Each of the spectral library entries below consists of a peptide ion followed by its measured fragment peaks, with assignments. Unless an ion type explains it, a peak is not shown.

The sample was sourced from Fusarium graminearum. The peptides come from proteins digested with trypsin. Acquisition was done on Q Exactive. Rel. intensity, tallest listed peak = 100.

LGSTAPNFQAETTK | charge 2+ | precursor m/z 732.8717
147.113 4 y1
171.113 14 b2
173.093 5 TA internal
212.104 9 PN internal
240.135 8 b3-H2O
248.161 5 y2
258.146 7 b3
317.147 13 GSTA internal
341.183 7 b4-H2O
412.221 9 b5-H2O
478.254 5 y4
487.231 7 PNFQ internal
518.261 27 y9++
549.289 13 y5
558.272 5 PNFQA internal
660.324 4 y6-NH3
677.350 8 y6
687.314 7 PNFQAE internal
824.419 11 y7
938.457 11 y8
1017.507 5 y9-H2O
1018.494 7 y9-NH3
1035.514 100 y9
1106.551 14 y10
ID confidence: 99%

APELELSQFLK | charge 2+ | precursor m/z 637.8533
102.056 23 imm. E
120.081 57 imm. F
129.103 33 y1-H2O
130.087 27 y1-NH3
141.103 90 a2
147.113 46 y1
169.098 82 b2
199.108 47 PE-CO internal
215.140 17 EL-CO internal
216.098 10 SQ internal
227.103 100 PE internal
243.134 20 EL internal
260.198 29 y2
280.130 11 b3-H2O
298.141 70 b3
340.188 26 PEL internal
363.165 10 SQF internal
383.230 13 a4
407.267 37 y3
411.227 12 b4
469.232 22 PELE internal
476.252 13 LSQF internal
535.323 9 y4
540.266 10 b5
582.315 10 PELEL internal
593.334 10 y10-H2O++
602.337 65 y10++
622.358 48 y5
735.442 68 y6
864.485 76 y7
977.569 86 y8
1088.595 10 y9-H2O
1106.612 67 y9
ID confidence: 99%

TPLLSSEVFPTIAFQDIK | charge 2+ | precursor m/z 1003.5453
171.113 16 a2
183.150 16 PL-CO internal
199.108 28 b2
211.145 21 PL internal
260.198 16 y2
294.182 24 b3-H2O
312.193 80 b3
324.228 23 PLL internal
375.223 9 y3
391.161 8 FQD internal
397.281 19 a4
411.260 10 PLLS internal
425.278 36 b4
462.199 9 AFQD internal
512.310 10 b5
581.332 12 b6-H2O
627.339 11 PLLSSE internal
650.352 25 y5
710.370 19 b7-H2O
721.394 32 y6
728.385 17 b7
809.445 10 b8-H2O
827.451 21 b8
834.472 9 y7
956.508 8 b9-H2O
1032.573 100 y9
1179.643 64 y10
1278.714 28 y11
1407.749 13 y12
1581.820 56 y14
1694.903 16 y15
ID confidence: 99%

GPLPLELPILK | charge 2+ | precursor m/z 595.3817
84.081 4 imm. K-NH3
86.097 50 imm. L/I
127.087 52 a2
129.103 7 y1-H2O
130.087 7 y1-NH3
147.113 13 y1
155.082 100 b2
183.150 24 PL-CO internal
211.145 17 PL internal
240.172 7 a3
250.156 4 b3-H2O
260.198 11 y2
268.167 9 b3
324.229 6 LPL internal
340.188 13 PLE internal
453.271 16 LPLE internal
461.803 25 y8++
470.335 37 y4
550.324 5 PLPLE internal
583.420 12 y5
663.408 7 PLPLEL internal
712.463 17 y6
825.543 15 y7
922.599 56 y8
1035.680 5 y9
ID confidence: 99%

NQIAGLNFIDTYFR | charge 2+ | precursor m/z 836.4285
175.119 8 y1
215.115 4 a2
226.083 32 b2-NH3
242.150 5 QI internal
243.109 100 b2
305.162 3 y2-NH3
322.188 4 y2
339.167 8 b3-NH3
356.193 36 b3
410.204 4 b4-NH3
427.229 3 b4
467.226 4 b5-NH3
485.251 8 y3
586.301 39 y4
701.329 15 y5
814.413 15 y6
961.479 18 y7
1058.499 5 y8-NH3
1075.522 38 y8
1188.613 11 y9
1228.611 4 y10-NH3
1245.631 64 y10
1299.649 5 y11-NH3
1316.667 90 y11
1429.752 38 y12
ID confidence: 99%